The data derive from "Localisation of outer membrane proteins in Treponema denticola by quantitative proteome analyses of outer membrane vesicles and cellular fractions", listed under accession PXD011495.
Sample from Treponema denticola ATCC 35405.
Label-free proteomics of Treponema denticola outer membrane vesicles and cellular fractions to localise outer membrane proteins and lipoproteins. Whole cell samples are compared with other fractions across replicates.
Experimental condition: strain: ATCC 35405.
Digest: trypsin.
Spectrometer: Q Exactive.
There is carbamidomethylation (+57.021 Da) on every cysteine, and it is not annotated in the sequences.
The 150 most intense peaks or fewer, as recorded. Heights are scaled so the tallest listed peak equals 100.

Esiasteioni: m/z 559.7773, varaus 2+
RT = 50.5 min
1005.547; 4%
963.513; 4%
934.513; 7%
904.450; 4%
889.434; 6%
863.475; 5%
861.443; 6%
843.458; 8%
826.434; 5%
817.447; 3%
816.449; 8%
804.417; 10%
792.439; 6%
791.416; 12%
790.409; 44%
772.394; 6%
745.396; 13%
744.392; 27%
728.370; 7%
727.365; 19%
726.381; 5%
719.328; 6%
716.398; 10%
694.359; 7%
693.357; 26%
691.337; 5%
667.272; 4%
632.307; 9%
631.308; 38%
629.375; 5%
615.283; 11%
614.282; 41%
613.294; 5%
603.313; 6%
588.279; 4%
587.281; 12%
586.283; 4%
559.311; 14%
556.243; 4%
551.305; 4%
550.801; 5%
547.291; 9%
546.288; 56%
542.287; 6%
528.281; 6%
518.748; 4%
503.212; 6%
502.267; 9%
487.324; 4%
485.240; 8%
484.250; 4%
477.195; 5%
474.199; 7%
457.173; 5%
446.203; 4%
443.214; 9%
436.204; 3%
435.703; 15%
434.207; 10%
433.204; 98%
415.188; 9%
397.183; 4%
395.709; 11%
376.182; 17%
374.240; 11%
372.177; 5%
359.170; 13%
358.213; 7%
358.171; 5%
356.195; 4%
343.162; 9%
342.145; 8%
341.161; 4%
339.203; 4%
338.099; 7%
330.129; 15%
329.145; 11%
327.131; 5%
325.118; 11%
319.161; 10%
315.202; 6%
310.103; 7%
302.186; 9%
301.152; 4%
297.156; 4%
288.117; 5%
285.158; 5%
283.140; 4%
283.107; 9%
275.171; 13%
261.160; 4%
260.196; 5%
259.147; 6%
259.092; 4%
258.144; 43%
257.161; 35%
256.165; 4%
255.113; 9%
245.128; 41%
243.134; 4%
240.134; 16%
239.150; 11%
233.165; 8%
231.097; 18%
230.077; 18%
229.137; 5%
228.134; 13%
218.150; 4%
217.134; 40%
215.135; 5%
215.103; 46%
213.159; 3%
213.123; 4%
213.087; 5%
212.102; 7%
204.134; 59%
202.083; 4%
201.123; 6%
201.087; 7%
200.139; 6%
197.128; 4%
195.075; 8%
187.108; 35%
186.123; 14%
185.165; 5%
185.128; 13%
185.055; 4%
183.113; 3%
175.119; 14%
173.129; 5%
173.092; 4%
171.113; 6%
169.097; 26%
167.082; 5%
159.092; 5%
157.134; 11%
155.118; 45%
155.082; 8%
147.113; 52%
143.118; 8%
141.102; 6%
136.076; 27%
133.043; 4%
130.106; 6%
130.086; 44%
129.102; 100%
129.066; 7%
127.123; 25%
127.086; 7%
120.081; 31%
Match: VDNPFIGGDGK
Certainty: confident
Also possible: -
Modifications: none
Molecular formula: C49H75N13O17
Monoisotopic mass: 1117.5404 Da
Precursor error: -0.3 ppm
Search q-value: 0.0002
From protein: Lipoprotein (TDE_0139, Q73RF0)
Position in protein: 606-616
Precursor neutral mass: 1117.540 Da
Fragment ions: imm F = 120.081; y1-H2O = 129.102; y1-NH3 = 130.086; y1-H2O isotope = 130.106; y1 = 147.113; y2-H2O = 186.123; a2 = 187.108; y2 = 204.134; b2 = 215.103; int IGG = 228.134; int IGG isotope = 229.137; int GGD = 230.077; a3 = 301.152; y3 = 319.161; int DNP = 327.131; b3 = 329.145; int IGGD = 343.162; y4-H2O = 358.171; int PFI = 358.213; int NPF = 359.170; y4 = 376.182; y8++ = 395.709; y5 = 433.204; y5 isotope = 434.207; int DNPF = 474.199; y6-H2O = 528.281; y6 = 546.288; y6 isotope = 547.291; b5-NH3 = 556.243; int PFIGGD = 587.281; int PFIGGD isotope = 588.279; y7 = 693.357; y7 isotope = 694.359; y8-H2O = 772.394; y8 = 790.409; y8 isotope = 791.416; y9 = 904.450